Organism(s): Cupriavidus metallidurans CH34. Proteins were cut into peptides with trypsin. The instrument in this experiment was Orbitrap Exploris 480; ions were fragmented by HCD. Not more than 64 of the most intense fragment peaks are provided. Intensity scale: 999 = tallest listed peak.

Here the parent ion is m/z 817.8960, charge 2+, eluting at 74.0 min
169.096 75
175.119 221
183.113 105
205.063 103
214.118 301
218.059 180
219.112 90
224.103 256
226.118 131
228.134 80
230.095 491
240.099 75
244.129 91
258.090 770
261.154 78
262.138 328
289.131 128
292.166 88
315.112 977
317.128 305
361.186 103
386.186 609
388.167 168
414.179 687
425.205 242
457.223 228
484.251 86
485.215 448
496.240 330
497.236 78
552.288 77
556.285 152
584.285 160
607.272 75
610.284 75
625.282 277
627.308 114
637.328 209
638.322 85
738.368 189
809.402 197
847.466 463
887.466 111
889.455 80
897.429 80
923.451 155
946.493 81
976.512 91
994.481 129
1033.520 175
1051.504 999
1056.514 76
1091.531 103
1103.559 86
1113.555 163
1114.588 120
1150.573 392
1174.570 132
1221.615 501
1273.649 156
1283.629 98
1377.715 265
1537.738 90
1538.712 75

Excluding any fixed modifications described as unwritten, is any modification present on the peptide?
Yes, list carbamidomethylation on C2.

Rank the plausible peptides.
PC[Carbamidomethyl]GVAVGANALEAYDK (prob. 99%)

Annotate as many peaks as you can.
218.059 = C[Carbamidomethyl]G internal; 228.134 = GVA internal; 230.095 = a2; 244.129 = y2-H2O; 258.090 = b2; 262.138 = y2; 315.112 = b3; 317.128 = C[Carbamidomethyl]GV internal; 386.186 = a4; 388.167 = C[Carbamidomethyl]GVA internal; 414.179 = b4; 425.205 = y3; 457.223 = a5; 485.215 = b5; 496.240 = y4; 584.285 = b6; 607.272 = y5-H2O; 625.282 = y5; 738.368 = y6; 809.402 = y7; 897.429 = b10; 923.451 = y8; 994.481 = y9; 1051.504 = y10; 1150.573 = y11; 1221.615 = y12; 1377.715 = y14; 1537.738 = y15

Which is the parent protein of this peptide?
Bifunctional purine biosynthesis protein PurH (purH, Q1LRB3), residues 288 to 303.